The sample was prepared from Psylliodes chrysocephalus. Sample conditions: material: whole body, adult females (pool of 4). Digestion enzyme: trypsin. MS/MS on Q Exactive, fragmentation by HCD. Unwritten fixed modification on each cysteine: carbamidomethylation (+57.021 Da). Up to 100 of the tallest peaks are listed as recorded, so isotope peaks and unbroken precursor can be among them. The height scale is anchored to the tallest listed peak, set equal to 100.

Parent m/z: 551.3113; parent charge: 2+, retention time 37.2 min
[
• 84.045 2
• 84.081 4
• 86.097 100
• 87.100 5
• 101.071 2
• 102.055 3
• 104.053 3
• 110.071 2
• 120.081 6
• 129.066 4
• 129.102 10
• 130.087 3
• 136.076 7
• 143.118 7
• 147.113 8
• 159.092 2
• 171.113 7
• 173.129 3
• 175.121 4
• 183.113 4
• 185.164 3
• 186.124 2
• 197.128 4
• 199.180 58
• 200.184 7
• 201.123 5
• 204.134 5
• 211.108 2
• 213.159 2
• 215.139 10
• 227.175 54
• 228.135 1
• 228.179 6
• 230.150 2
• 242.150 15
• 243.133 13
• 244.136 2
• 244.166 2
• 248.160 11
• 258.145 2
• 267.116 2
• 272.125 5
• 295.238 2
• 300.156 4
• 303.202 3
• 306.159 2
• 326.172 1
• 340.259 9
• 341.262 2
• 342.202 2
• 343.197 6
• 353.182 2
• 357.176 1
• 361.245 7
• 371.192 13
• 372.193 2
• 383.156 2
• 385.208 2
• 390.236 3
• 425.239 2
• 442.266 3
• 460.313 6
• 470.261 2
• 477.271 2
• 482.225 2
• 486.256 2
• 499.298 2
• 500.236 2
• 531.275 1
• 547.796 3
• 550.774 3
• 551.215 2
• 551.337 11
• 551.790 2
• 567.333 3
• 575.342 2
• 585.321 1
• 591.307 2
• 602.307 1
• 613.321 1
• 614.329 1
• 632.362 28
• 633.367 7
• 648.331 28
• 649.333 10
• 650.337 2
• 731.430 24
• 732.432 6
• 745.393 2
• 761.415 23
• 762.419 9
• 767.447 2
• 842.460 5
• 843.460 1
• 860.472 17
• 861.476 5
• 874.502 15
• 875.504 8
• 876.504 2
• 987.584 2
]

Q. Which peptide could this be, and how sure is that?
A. AGLEVGDVITK [almost certain, 99%]

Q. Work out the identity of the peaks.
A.
84.045  immonium E-H2O
84.081  immonium K-NH3
86.097  immonium L/I
87.100  immonium L/I 13C
101.071  a(2)
102.055  immonium E
129.066  b(2)
129.102  y(1)-H2O
130.087  y(1)-NH3
147.113  y(1)
230.150  y(2)-H2O
242.150  b(3)
248.160  y(2)
272.125  internal-VGD
300.156  internal-GLE
342.202  internal-LEV
343.197  a(4)
353.182  b(4)-H2O
361.245  y(3)
371.192  b(4)
372.193  b(4) 13C
385.208  internal-GDVI
442.266  a(5)
460.313  y(4)
470.261  b(5)
575.342  y(5)
632.362  y(6)
633.367  y(6) 13C
731.430  y(7)
732.432  y(7) 13C
842.460  y(8)-H2O
843.460  y(8)-H2O 13C
860.472  y(8)
861.476  y(8) 13C

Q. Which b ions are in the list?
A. b2, b3, b4 and b5.